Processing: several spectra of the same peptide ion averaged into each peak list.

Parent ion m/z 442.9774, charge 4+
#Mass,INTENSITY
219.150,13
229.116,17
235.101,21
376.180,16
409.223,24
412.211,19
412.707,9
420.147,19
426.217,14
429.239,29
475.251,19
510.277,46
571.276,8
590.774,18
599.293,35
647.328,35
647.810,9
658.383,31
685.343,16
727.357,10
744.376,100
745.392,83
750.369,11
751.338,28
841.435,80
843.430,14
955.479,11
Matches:
  IDFVPGGQNPPHTHPR (prob. 99%)
Chemical formula: C79H117N25O22 | Residues whose order the peaks leave open: I1-D2, G6-Q8, H14-R16
Fragment ions:
y3 409.22
y4 510.28
y5 647.33
y6 744.38
y7 841.44
y8 955.48
y11^2+ 599.29
y12^2+ 647.81
b2 229.12
b3 376.18
b4 475.25
y6-NH3 727.36
y7-H2O^2+ 412.21
y7-NH3^2+ 412.71
y11-NH3^2+ 590.77
y6 isotope 745.39

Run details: Sample source (organism): Zea mays. Fragmentation was done with CID.